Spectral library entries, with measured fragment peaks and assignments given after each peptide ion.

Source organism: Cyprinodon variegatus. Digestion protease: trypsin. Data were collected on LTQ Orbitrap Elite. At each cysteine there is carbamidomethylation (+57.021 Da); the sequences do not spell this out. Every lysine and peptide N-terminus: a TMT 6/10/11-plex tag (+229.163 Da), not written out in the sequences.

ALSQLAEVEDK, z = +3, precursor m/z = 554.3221
1) 102.06 ... 0.24 [imm(E)]
2) 120.08 ... 0.07
3) 141.07 ... 0.05
4) 168.77 ... 0.06
5) 173.15 ... 0.06
6) 183.11 ... 0.10
7) 183.15 ... 0.06
8) 185.48 ... 0.05
9) 187.14 ... 0.07
10) 201.09 ... 0.08
11) 201.12 ... 0.12
12) 213.09 ... 0.10
13) 216.10 ... 0.12
14) 230.17 ... 0.96 [whole tag]
15) 240.91 ... 0.05
16) 247.14 ... 0.05
17) 251.25 ... 0.74
18) 253.24 ... 0.55
19) 255.25 ... 0.64
20) 255.26 ... 0.44
21) 257.26 ... 0.28
22) 257.27 ... 0.20
23) 261.10 ... 0.05
24) 261.27 ... 0.20
25) 273.18 ... 0.07
26) 294.18 ... 0.09
27) 301.21 ... 0.12 [b1]
28) 315.26 ... 0.13
29) 330.27 ... 0.06
30) 332.96 ... 0.05
31) 342.30 ... 0.05
32) 343.25 ... 0.21
33) 346.12 ... 0.06
34) 376.28 ... 1.00 [y1]
35) 386.26 ... 0.07
36) 404.50 ... 0.05
37) 414.29 ... 0.15 [b2]
38) 420.74 ... 0.07
39) 429.09 ... 0.22
40) 430.05 ... 0.05
41) 445.72 ... 0.05
42) 469.08 ... 0.05
43) 472.30 ... 0.45
44) 473.33 ... 0.09 [a3]
45) 477.93 ... 0.06
46) 483.31 ... 0.21 [b3-H2O]
47) 490.32 ... 0.08
48) 491.30 ... 0.89 [y2]
49) 495.46 ... 0.05
50) 501.32 ... 0.30 [b3]
51) 517.84 ... 0.07
52) 518.35 ... 0.10
53) 533.80 ... 0.05
54) 558.28 ... 0.05
55) 571.37 ... 0.26
56) 588.04 ... 0.06
57) 590.37 ... 0.72
58) 601.39 ... 0.16 [a4]
59) 604.58 ... 0.06
60) 611.36 ... 0.06
61) 620.35 ... 0.32 [y3]
62) 628.39 ... 0.40
63) 629.38 ... 0.98 [b4]
64) 636.37 ... 0.06
65) 640.39 ... 0.09
66) 658.40 ... 0.21
67) 676.38 ... 0.08
68) 686.39 ... 0.16
69) 691.82 ... 0.06
70) 692.29 ... 0.07
71) 701.44 ... 0.12
72) 703.45 ... 0.08
73) 711.42 ... 0.15
74) 729.43 ... 0.25
75) 731.96 ... 0.06
76) 741.22 ... 0.06
77) 741.28 ... 0.06
78) 742.47 ... 0.32 [b5]
79) 776.96 ... 0.06
80) 794.04 ... 0.06
81) 804.50 ... 0.12
82) 813.50 ... 0.13 [b6]
83) 830.48 ... 0.09
84) 848.45 ... 0.15 [y5]
85) 858.47 ... 0.21
86) 886.51 ... 0.11
87) 899.33 ... 0.07
88) 899.71 ... 0.06
89) 903.77 ... 0.07
90) 915.49 ... 0.08
91) 941.51 ... 0.33
92) 941.80 ... 0.07
93) 959.52 ... 0.13
94) 962.28 ... 0.07
95) 972.25 ... 0.07
96) 1051.97 ... 0.07
97) 1178.14 ... 0.07
98) 1283.18 ... 0.08
99) 1337.54 ... 0.08
100) 1556.56 ... 0.10
Confidence: firm, 99%

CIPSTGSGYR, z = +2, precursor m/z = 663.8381
1) 110.07 ... 0.04
2) 112.09 ... 0.04 [imm(R-NH3)]
3) 115.09 ... 0.07
4) 116.07 ... 0.05
5) 136.08 ... 0.33 [imm(Y)]
6) 140.08 ... 0.02
7) 143.75 ... 0.02
8) 148.77 ... 0.03
9) 158.09 ... 0.14 [y1-NH3]
10) 165.65 ... 0.02
11) 173.15 ... 0.10
12) 173.85 ... 0.03
13) 175.12 ... 0.36 [y1]
14) 175.16 ... 0.03
15) 181.61 ... 0.03
16) 182.09 ... 0.03
17) 185.09 ... 0.06
18) 186.15 ... 0.07
19) 188.16 ... 0.06
20) 193.10 ... 0.09
21) 212.76 ... 0.03
22) 221.24 ... 0.02
23) 230.17 ... 0.61 [whole tag]
24) 236.08 ... 0.03
25) 238.15 ... 0.04
26) 250.15 ... 0.02
27) 251.25 ... 0.63
28) 253.24 ... 0.97
29) 255.15 ... 0.03
30) 255.25 ... 1.00
31) 255.26 ... 0.47
32) 257.26 ... 0.52
33) 257.27 ... 0.29
34) 261.27 ... 0.36
35) 268.13 ... 0.05
36) 272.17 ... 0.30
37) 285.12 ... 0.03
38) 292.10 ... 0.03
39) 295.80 ... 0.02
40) 299.13 ... 0.03
41) 299.19 ... 0.06
42) 321.16 ... 0.09 [y2-NH3]
43) 325.15 ... 0.02
44) 330.23 ... 0.04
45) 337.15 ... 0.04
46) 338.18 ... 0.03 [y2]
47) 344.21 ... 0.03
48) 351.31 ... 0.03
49) 362.21 ... 0.46 [a1]
50) 376.28 ... 0.05
51) 378.18 ... 0.04 [y3-NH3]
52) 389.20 ... 0.04
53) 390.20 ... 0.98 [b1]
54) 395.20 ... 0.03 [y3]
55) 398.25 ... 0.03
56) 407.80 ... 0.03
57) 424.25 ... 0.03
58) 429.09 ... 0.22
59) 430.19 ... 0.03 [int. PSTGS]
60) 438.08 ... 0.03
61) 441.27 ... 0.03
62) 444.61 ... 0.06
63) 445.79 ... 0.13
64) 447.10 ... 0.04
65) 465.14 ... 0.03
66) 465.21 ... 0.04 [y4-NH3]
67) 469.16 ... 0.04
68) 469.20 ... 0.03
69) 475.29 ... 0.28 [a2]
70) 503.28 ... 0.35 [b2]
71) 512.78 ... 0.05
72) 539.26 ... 0.08 [y5]
73) 542.79 ... 0.03
74) 582.90 ... 0.03
75) 622.29 ... 0.08
76) 632.81 ... 0.03
77) 640.31 ... 0.05 [y6]
78) 669.36 ... 0.06 [b4-H2O]
79) 687.37 ... 0.08 [b4]
80) 727.34 ... 0.08 [y7]
81) 807.36 ... 0.29 [y8-NH3]
82) 821.19 ... 0.04
83) 824.39 ... 0.51 [y8]
84) 844.31 ... 0.03
85) 845.44 ... 0.05 [b6]
86) 904.48 ... 0.05
87) 937.47 ... 0.12 [y9]
88) 993.49 ... 0.04
89) 1051.87 ... 0.04
90) 1073.13 ... 0.04
91) 1097.50 ... 0.11
92) 1104.23 ... 0.05
93) 1118.11 ... 0.04
94) 1152.52 ... 0.05
95) 1154.53 ... 0.10
96) 1168.54 ... 0.10
97) 1169.54 ... 0.35
98) 1171.55 ... 0.58
99) 1208.95 ... 0.05
100) 1326.67 ... 0.48 [p]
Confidence: firm, 99%

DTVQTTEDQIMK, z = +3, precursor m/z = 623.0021
1) 101.07 ... 0.21 [imm(Q)]
2) 102.06 ... 0.09 [imm(E)]
3) 103.92 ... 0.08
4) 109.50 ... 0.07
5) 117.34 ... 0.07
6) 123.34 ... 0.06
7) 124.77 ... 0.07
8) 124.77 ... 0.07
9) 136.08 ... 0.07
10) 136.92 ... 0.08
11) 142.44 ... 0.07
12) 144.44 ... 0.07
13) 144.80 ... 0.10
14) 146.30 ... 0.08
15) 150.21 ... 0.07
16) 152.78 ... 0.07
17) 159.08 ... 0.09
18) 161.61 ... 0.09
19) 175.96 ... 0.09
20) 185.09 ... 0.07
21) 196.70 ... 0.08
22) 205.18 ... 0.07
23) 212.10 ... 0.17
24) 217.01 ... 0.08
25) 219.97 ... 0.07
26) 223.15 ... 0.07
27) 230.17 ... 0.42 [whole tag]
28) 232.38 ... 0.07
29) 251.25 ... 0.42
30) 253.24 ... 0.30
31) 255.25 ... 0.53
32) 255.26 ... 0.25
33) 257.26 ... 0.16
34) 268.13 ... 0.13
35) 269.50 ... 0.08
36) 274.49 ... 0.07
37) 285.37 ... 0.09
38) 286.07 ... 0.08
39) 295.80 ... 0.09
40) 310.85 ... 0.09
41) 315.37 ... 0.08
42) 322.13 ... 0.09
43) 322.17 ... 0.08
44) 333.44 ... 0.08
45) 337.84 ... 0.09
46) 346.22 ... 0.09
47) 376.28 ... 0.41 [y1]
48) 381.81 ... 0.09
49) 388.41 ... 0.20
50) 418.25 ... 0.09 [a2]
51) 421.30 ... 0.09
52) 423.32 ... 0.08
53) 423.97 ... 0.10
54) 429.09 ... 0.63
55) 446.24 ... 0.37 [b2]
56) 455.21 ... 0.09
57) 471.38 ... 0.09
58) 480.95 ... 0.09
59) 488.93 ... 0.10
60) 504.46 ... 0.09
61) 505.56 ... 0.09
62) 507.08 ... 0.09
63) 507.32 ... 1.00 [y2]
64) 508.35 ... 0.09
65) 508.39 ... 0.11
66) 511.23 ... 0.09
67) 519.55 ... 0.09
68) 520.98 ... 0.10
69) 545.31 ... 0.75 [b3]
70) 602.12 ... 0.09
71) 611.20 ... 0.12
72) 613.15 ... 0.10
73) 620.40 ... 0.27 [y3]
74) 669.21 ... 0.11
75) 673.37 ... 0.50 [b4]
76) 682.99 ... 0.13
77) 693.48 ... 0.11
78) 743.04 ... 0.11
79) 748.45 ... 0.13 [y4]
80) 750.75 ... 0.17
81) 756.41 ... 0.16 [b5-H2O]
82) 761.56 ... 0.11
83) 774.42 ... 0.17 [b5]
84) 785.69 ... 0.11
85) 800.91 ... 0.12
86) 875.46 ... 0.12 [b6]
87) 927.59 ... 0.12
88) 938.54 ... 0.15
89) 1004.51 ... 0.13 [b7]
90) 1010.72 ... 0.13
91) 1023.29 ... 0.12
92) 1057.55 ... 0.12
93) 1116.36 ... 0.15
94) 1138.54 ... 0.12
95) 1147.49 ... 0.13
96) 1194.26 ... 0.13
97) 1269.90 ... 0.14
98) 1607.16 ... 0.15
99) 1806.60 ... 0.15
100) 1865.64 ... 0.18
Confidence: firm, 99%

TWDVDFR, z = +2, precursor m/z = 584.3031
1) 102.06 ... 0.05
2) 110.07 ... 0.06
3) 115.09 ... 0.07
4) 116.07 ... 0.04
5) 120.08 ... 0.26 [imm(F)]
6) 136.08 ... 0.04
7) 158.09 ... 0.08 [y1-NH3]
8) 162.09 ... 0.05
9) 173.15 ... 0.03
10) 175.12 ... 0.28 [y1]
11) 186.15 ... 0.04
12) 187.11 ... 0.06
13) 188.06 ... 0.03
14) 190.10 ... 0.10
15) 230.17 ... 0.35 [whole tag]
16) 235.11 ... 0.07
17) 237.38 ... 0.03
18) 241.13 ... 0.03
19) 248.18 ... 0.03
20) 253.24 ... 0.51
21) 255.25 ... 0.83
22) 255.26 ... 0.29
23) 257.26 ... 0.33
24) 257.27 ... 0.24
25) 261.27 ... 0.14
26) 264.81 ... 0.03
27) 271.01 ... 0.04
28) 275.18 ... 0.04
29) 280.54 ... 0.03
30) 287.15 ... 0.03
31) 287.19 ... 0.03
32) 294.32 ... 0.04
33) 301.43 ... 0.03
34) 302.12 ... 0.10
35) 303.22 ... 0.07 [a1]
36) 303.49 ... 0.03
37) 305.16 ... 0.13 [y2-NH3]
38) 308.10 ... 0.04
39) 317.17 ... 0.11
40) 321.72 ... 0.04
41) 322.19 ... 1.00 [y2]
42) 331.22 ... 0.11 [b1]
43) 376.28 ... 0.07
44) 400.70 ... 0.03
45) 424.49 ... 0.04
46) 429.09 ... 0.17
47) 451.54 ... 0.04
48) 466.83 ... 0.04
49) 517.30 ... 0.06 [b2]
50) 526.35 ... 0.04
51) 536.28 ... 0.14 [y4]
52) 540.92 ... 0.05
53) 546.45 ... 0.04
54) 551.92 ... 0.04
55) 560.34 ... 0.04
56) 586.07 ... 0.04
57) 604.30 ... 0.06
58) 613.36 ... 0.05
59) 614.31 ... 0.04 [b3-H2O]
60) 632.32 ... 0.34 [b3]
61) 699.53 ... 0.04
62) 733.89 ... 0.04
63) 791.29 ... 0.05
64) 846.42 ... 0.14 [b5]
65) 884.55 ... 0.05
66) 1012.48 ... 0.07
67) 1107.88 ... 0.06
Confidence: good, 95%

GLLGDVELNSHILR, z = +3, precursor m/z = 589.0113
1) 102.05 ... 0.05 [imm(E)]
2) 110.07 ... 0.10 [imm(H)]
3) 120.08 ... 0.03
4) 133.09 ... 0.02
5) 136.08 ... 0.04
6) 158.09 ... 0.02 [y1-NH3]
7) 169.17 ... 0.02
8) 173.06 ... 0.02 [int. GD]
9) 175.12 ... 0.12 [y1]
10) 186.12 ... 0.02
11) 197.13 ... 0.02
12) 197.16 ... 0.34
13) 214.12 ... 0.03
14) 215.14 ... 0.03
15) 223.15 ... 0.03 [int. HI-CO]
16) 225.10 ... 0.07 [int. SH]
17) 225.16 ... 0.09
18) 240.13 ... 0.03
19) 251.15 ... 0.03 [int. HI]
20) 251.25 ... 0.09
21) 253.24 ... 0.07
22) 255.25 ... 0.11
23) 255.26 ... 0.06
24) 257.26 ... 0.04
25) 259.26 ... 0.02
26) 259.28 ... 0.02
27) 261.27 ... 0.03
28) 269.68 ... 0.03 [y4²⁺]
29) 271.18 ... 0.04 [y2-NH3]
30) 284.12 ... 0.02
31) 287.19 ... 0.06 [b1]
32) 288.20 ... 0.08 [y2]
33) 302.15 ... 0.02
34) 307.85 ... 0.02
35) 313.19 ... 0.04 [y5²⁺]
36) 319.17 ... 0.03
37) 321.13 ... 0.03 [int. NSH-H2O]
38) 322.12 ... 0.02
39) 338.18 ... 0.04 [int. SHI]
40) 339.14 ... 0.08 [int. NSH]
41) 339.20 ... 0.08
42) 367.23 ... 0.02
43) 372.28 ... 0.10 [a2]
44) 376.28 ... 0.03
45) 400.28 ... 0.23 [b2]
46) 401.29 ... 0.03 [y3]
47) 415.80 ... 0.02
48) 418.24 ... 0.02 [y7-NH3²⁺]
49) 424.23 ... 0.03
50) 429.09 ... 0.12
51) 452.22 ... 0.03 [int. LNSH]
52) 485.36 ... 0.03 [a3]
53) 490.32 ... 0.02
54) 492.52 ... 0.02
55) 513.36 ... 0.09 [b3]
56) 517.24 ... 0.02
57) 538.35 ... 0.07 [y4]
58) 543.08 ... 0.02
59) 563.26 ... 0.03
60) 565.31 ... 0.02
61) 570.38 ... 0.12 [b4]
62) 597.98 ... 0.02
63) 613.42 ... 0.05
64) 621.42 ... 0.02
65) 625.38 ... 0.11 [y5]
66) 652.34 ... 0.03
67) 684.40 ... 0.03
68) 685.41 ... 1.00 [b5]
69) 688.49 ... 0.14
70) 722.40 ... 0.02 [y6-NH3]
71) 739.37 ... 0.09
72) 739.42 ... 0.21 [y6]
73) 751.39 ... 0.04
74) 756.48 ... 0.04 [a6]
75) 784.48 ... 0.14 [b6]
76) 801.34 ... 0.02
77) 818.20 ... 0.02
78) 829.55 ... 0.02
79) 838.44 ... 0.07
80) 852.51 ... 0.12 [y7]
81) 853.50 ... 0.04
82) 858.61 ... 0.02
83) 879.22 ... 0.02
84) 886.52 ... 0.02
85) 913.52 ... 0.20 [b7]
86) 916.38 ... 0.02
87) 920.63 ... 0.02
88) 930.82 ... 0.02
89) 952.48 ... 0.21
90) 981.54 ... 0.05 [y8]
91) 1013.34 ... 0.02
92) 1015.67 ... 0.02
93) 1083.81 ... 0.02
94) 1097.41 ... 0.03
95) 1164.60 ... 0.03
96) 1327.14 ... 0.02
97) 1403.55 ... 0.03
98) 1504.88 ... 0.03
99) 1612.17 ... 0.04
100) 1700.17 ... 0.03
Confidence: firm, 99%